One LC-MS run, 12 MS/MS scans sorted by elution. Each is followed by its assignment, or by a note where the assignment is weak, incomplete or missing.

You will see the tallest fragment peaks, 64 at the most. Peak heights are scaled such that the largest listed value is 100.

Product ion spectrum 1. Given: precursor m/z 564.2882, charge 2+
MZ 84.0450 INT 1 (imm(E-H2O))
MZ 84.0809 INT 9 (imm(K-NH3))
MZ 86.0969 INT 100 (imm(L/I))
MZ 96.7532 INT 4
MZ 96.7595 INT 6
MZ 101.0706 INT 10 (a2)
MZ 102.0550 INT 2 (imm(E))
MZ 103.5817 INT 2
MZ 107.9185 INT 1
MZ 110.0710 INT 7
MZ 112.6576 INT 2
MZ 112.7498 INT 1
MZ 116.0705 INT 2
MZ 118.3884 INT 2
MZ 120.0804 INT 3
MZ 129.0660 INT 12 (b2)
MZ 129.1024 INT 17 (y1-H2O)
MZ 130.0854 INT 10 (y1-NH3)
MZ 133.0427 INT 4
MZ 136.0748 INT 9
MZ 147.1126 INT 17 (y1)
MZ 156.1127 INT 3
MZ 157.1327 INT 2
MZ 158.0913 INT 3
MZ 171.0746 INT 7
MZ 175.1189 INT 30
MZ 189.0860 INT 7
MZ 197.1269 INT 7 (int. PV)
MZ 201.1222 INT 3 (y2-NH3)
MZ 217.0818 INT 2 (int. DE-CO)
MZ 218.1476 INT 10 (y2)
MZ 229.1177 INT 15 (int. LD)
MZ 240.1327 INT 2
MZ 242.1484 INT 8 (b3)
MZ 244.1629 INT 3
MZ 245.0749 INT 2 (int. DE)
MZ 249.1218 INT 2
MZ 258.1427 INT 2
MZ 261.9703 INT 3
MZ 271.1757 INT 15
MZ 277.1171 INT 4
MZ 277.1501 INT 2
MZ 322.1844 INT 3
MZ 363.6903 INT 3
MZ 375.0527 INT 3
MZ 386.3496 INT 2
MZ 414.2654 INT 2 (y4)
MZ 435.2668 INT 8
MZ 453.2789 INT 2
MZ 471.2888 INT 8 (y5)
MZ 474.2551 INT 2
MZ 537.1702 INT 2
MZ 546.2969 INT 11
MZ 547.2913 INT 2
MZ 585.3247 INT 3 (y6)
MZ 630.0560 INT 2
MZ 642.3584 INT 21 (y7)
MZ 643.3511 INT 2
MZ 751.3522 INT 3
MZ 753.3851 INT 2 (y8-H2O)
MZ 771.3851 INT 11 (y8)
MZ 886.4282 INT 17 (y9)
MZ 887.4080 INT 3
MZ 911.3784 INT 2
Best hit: GALDEGNGPVAK
Conf.: 99%
Modified residues: none
Calculated monoisotopic mass: 1126.5619 Da

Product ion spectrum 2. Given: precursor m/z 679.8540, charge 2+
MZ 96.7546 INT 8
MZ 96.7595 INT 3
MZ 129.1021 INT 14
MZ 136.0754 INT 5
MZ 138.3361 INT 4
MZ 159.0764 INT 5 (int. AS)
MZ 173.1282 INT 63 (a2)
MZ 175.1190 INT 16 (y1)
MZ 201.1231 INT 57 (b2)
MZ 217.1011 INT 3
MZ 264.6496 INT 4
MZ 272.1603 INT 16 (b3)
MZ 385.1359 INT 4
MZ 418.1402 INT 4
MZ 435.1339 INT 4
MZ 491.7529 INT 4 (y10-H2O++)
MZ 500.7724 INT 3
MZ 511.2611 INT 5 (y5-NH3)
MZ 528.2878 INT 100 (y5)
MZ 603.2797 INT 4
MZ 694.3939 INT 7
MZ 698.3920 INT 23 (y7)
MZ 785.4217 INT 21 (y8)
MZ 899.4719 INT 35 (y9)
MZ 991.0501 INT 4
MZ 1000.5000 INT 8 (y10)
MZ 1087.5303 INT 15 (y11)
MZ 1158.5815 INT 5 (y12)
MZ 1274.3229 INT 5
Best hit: SLASTNSGLPANAR
Conf.: 99%
Modified residues: none
Calculated monoisotopic mass: 1357.6950 Da

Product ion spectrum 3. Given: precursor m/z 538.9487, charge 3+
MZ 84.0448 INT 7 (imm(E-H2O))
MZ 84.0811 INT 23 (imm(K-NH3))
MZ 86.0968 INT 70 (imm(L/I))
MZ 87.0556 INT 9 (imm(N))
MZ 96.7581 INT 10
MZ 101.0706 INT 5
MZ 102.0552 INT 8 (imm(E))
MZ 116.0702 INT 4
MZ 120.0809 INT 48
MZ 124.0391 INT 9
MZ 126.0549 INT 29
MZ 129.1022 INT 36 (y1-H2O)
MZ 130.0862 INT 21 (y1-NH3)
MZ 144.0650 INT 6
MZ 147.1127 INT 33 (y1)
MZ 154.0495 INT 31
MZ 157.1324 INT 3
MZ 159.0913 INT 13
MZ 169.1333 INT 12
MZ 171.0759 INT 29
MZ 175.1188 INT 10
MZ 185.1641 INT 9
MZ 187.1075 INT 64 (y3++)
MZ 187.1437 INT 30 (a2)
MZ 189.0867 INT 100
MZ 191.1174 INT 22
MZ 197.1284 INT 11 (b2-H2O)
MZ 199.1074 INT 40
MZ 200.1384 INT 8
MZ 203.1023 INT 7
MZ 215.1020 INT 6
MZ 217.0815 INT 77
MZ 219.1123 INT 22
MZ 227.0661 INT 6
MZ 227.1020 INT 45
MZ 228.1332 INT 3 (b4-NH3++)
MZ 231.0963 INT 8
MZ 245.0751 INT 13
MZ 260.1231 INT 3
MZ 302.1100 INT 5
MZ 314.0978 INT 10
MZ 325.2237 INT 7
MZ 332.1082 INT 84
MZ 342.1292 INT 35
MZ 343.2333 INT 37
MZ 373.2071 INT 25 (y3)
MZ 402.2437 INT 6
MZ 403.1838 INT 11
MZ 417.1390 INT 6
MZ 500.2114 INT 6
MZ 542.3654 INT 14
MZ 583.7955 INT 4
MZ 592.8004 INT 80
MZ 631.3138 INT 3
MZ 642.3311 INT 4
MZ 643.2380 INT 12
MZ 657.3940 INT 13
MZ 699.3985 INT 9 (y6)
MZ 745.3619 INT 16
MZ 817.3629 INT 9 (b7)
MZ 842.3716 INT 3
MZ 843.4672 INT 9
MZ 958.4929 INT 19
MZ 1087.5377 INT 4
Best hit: TITRDDDVVNIPEK
Conf.: 90%
Modified residues: none
Calculated monoisotopic mass: 1613.8261 Da
Probable second peptide in the scan: SEDVPEDWDAKPVK/3 at m/z 538.93, with 217.0815 is b2, 332.1082 is b3, 343.2333 is y3, 542.3654 is y5, 657.3940 is y6, 843.4672 is y7, 958.4929 is y8, 1087.5377 is y9

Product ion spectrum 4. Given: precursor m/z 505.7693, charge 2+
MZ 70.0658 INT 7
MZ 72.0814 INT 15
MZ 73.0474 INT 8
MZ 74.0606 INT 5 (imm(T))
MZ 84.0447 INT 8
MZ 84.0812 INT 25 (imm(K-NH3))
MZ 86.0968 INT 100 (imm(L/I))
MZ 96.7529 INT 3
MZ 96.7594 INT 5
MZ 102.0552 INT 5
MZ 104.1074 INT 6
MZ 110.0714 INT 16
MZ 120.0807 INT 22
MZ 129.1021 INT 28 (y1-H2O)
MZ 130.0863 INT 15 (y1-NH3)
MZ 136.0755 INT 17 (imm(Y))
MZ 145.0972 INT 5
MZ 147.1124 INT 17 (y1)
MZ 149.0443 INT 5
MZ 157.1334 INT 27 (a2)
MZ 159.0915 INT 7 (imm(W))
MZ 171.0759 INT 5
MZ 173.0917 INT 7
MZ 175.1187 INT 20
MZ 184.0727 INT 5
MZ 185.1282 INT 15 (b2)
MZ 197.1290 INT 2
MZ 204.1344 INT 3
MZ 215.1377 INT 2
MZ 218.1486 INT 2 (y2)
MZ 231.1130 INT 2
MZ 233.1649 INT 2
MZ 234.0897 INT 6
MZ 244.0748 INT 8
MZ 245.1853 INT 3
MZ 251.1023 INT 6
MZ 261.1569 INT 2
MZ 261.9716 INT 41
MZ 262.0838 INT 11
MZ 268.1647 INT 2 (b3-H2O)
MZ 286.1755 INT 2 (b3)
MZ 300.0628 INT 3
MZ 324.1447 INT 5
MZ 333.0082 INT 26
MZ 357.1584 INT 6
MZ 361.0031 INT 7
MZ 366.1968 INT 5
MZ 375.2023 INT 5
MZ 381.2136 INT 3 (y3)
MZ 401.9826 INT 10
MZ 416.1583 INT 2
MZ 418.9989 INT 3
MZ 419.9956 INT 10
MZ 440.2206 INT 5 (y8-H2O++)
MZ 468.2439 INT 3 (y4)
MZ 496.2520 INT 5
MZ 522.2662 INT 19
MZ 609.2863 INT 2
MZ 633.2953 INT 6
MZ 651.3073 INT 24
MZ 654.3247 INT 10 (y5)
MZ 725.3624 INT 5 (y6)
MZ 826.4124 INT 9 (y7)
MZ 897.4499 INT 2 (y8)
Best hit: LATAWSYAK
Conf.: 99%
Modified residues: none
Calculated monoisotopic mass: 1009.5233 Da

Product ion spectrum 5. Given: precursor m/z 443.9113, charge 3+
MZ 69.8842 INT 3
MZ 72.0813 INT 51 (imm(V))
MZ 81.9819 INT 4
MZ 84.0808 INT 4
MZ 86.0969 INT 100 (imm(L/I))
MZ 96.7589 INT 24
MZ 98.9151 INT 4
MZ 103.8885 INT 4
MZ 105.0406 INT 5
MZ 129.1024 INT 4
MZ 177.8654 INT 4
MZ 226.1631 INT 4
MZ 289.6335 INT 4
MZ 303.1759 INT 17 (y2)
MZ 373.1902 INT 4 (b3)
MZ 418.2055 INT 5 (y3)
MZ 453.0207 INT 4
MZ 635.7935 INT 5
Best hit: LC[Carbamidomethyl]VIVDVIDQR
Conf.: 90%
Modified residues: carbamidomethylation on C2
Calculated monoisotopic mass: 1328.7122 Da

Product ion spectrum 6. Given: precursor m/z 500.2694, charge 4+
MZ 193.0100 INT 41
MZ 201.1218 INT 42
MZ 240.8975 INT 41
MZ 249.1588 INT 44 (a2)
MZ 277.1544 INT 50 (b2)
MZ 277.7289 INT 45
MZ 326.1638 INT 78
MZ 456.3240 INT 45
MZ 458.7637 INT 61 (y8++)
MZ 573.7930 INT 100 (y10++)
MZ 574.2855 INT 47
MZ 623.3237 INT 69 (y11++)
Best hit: YLYTLVVDDGEKADKLR
Conf.: 90%
Modified residues: none
Calculated monoisotopic mass: 1997.0470 Da

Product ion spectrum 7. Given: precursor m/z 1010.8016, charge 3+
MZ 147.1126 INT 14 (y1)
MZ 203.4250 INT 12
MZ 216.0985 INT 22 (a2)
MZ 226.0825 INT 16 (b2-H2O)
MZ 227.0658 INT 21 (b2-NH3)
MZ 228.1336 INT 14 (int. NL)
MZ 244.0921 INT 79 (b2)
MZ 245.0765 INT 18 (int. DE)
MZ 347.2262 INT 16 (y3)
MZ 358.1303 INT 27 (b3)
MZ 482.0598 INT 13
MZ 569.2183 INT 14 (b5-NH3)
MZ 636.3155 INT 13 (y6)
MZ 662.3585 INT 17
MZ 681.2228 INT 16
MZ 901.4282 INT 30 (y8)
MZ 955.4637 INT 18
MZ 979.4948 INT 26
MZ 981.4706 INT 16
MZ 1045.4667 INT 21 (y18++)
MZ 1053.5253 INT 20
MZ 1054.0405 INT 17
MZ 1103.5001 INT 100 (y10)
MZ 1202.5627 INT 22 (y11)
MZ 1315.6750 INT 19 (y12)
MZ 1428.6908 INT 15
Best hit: NENLDELLEEC[Carbamidomethyl]DQLLVSDHQSSDSIK
Conf.: 90%
Modified residues: carbamidomethylation on C11
Calculated monoisotopic mass: 3029.3772 Da

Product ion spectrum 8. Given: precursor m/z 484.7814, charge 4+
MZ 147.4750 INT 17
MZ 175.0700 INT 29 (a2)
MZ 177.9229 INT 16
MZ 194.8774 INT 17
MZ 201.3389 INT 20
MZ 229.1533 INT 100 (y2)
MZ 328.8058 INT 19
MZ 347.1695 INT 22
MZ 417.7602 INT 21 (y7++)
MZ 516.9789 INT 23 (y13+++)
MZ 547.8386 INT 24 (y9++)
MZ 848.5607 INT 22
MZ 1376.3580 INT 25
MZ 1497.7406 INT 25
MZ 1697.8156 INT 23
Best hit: DSGKPPLFFIHVIQKPL
Conf.: 90%
Modified residues: none
Calculated monoisotopic mass: 1935.0982 Da

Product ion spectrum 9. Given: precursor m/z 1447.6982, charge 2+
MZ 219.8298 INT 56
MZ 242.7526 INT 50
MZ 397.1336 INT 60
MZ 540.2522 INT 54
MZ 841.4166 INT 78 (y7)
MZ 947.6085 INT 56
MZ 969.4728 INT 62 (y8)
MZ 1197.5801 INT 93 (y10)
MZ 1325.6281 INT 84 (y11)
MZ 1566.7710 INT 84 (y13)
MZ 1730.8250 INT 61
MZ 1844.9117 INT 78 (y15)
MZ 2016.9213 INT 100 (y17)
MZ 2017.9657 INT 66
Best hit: AAESLTSAFATDYQLQEVQNFFNTAK
Conf.: 60%

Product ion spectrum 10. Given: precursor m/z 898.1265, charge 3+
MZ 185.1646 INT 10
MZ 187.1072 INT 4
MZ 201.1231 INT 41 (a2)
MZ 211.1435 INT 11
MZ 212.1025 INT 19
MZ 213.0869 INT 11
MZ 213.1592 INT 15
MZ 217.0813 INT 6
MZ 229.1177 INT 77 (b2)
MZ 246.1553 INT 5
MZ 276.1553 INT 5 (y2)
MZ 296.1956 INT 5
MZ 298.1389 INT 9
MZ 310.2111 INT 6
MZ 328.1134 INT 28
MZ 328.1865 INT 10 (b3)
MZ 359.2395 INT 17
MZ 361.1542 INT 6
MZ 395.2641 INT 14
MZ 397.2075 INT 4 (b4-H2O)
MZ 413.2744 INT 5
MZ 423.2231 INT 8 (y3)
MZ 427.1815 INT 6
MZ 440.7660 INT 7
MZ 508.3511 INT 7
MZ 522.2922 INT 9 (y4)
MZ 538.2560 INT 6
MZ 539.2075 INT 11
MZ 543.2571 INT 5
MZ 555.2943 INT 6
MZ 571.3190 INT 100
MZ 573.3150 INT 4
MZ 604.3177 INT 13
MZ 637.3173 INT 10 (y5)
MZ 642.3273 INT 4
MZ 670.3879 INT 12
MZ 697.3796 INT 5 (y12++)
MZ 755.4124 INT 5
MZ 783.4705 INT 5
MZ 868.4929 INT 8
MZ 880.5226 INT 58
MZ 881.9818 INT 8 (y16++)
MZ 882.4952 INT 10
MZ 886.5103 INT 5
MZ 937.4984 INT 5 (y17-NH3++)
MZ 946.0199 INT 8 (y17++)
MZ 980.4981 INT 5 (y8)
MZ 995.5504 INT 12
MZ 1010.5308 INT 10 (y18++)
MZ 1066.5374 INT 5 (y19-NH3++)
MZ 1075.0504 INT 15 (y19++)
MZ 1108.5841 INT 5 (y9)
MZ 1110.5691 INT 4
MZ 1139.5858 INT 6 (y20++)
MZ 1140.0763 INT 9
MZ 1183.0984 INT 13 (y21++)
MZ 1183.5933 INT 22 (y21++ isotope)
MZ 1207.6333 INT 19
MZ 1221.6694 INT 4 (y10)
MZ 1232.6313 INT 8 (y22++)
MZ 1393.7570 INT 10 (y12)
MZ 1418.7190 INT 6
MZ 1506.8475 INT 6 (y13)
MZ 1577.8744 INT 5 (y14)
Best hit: VEVSEEEQNAAITALKETLDVFEK
Conf.: 99%
Modified residues: none
Calculated monoisotopic mass: 2691.3491 Da
Probable second peptide in the scan: VLLSIC[Carbamidomethyl]SLLC[Carbamidomethyl]DPNPDDPLVPDIAR/3 at m/z 898.13, with 213.1592 is b2, 246.1553 is y2, 359.2395 is y3, 413.2744 is b4, 571.3190 is y5, 670.3879 is y6, 783.4705 is y7, 880.5226 is y8, 886.5103 is b8, 995.5504 is y9, 1207.6333 is y11, 1418.7190 is y13

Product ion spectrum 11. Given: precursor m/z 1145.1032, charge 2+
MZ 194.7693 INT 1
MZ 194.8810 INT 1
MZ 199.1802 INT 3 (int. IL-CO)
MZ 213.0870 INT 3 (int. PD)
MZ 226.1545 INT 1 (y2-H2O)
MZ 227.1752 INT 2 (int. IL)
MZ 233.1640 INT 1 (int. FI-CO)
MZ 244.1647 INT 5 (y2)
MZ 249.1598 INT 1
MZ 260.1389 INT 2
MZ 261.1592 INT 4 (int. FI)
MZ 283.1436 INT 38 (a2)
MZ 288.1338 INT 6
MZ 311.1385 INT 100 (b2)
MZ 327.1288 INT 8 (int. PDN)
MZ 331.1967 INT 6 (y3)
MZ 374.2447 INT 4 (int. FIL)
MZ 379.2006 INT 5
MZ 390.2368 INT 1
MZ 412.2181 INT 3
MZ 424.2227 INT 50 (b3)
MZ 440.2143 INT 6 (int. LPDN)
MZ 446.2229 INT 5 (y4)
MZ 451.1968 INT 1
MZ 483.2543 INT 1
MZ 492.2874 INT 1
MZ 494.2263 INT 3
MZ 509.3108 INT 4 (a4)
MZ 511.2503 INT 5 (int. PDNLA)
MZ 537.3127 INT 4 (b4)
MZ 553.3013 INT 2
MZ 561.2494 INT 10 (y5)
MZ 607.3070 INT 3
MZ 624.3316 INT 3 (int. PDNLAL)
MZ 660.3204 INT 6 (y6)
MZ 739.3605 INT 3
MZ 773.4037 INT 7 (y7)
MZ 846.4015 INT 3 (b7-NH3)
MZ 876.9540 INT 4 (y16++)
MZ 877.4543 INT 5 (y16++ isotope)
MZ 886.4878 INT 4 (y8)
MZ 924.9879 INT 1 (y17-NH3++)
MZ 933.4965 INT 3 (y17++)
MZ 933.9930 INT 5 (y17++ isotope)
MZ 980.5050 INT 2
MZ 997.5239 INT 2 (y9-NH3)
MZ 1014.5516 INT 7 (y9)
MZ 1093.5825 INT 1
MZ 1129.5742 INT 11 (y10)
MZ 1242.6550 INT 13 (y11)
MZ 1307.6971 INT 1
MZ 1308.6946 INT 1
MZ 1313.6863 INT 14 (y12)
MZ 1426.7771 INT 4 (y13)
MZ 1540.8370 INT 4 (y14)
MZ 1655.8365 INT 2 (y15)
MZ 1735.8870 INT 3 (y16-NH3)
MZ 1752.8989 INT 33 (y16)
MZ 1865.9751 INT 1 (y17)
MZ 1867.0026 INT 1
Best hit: YFILPDNLALDQLLVDDSPK
Conf.: 99%
Modified residues: none
Calculated monoisotopic mass: 2288.1940 Da

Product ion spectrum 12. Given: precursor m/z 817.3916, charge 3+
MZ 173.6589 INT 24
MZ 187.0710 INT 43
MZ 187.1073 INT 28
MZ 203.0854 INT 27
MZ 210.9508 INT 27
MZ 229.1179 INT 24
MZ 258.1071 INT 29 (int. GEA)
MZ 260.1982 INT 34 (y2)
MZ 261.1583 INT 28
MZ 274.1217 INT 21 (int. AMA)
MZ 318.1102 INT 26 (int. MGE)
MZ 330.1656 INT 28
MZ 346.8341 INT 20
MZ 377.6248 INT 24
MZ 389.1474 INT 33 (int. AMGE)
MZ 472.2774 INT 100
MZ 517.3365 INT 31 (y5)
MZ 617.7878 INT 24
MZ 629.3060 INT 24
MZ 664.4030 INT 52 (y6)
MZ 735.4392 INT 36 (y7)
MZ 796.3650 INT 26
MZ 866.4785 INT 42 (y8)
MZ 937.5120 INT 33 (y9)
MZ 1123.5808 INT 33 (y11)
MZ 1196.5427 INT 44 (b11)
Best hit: [Gln->pyro-Glu]-QLLDDGKADWAMGEAMAFGSLLK
Conf.: 90%
Modified residues: cyclisation to pyroglutamate on the N-terminus
Calculated monoisotopic mass: 2449.1658 Da

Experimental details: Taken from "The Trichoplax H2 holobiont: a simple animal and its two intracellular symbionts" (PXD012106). The sample was prepared from Trichoplax sp. H2. Conditions of this sample: material: whole animals. Proteins were digested with trypsin. Instrument: Q Exactive; fragmentation: HCD.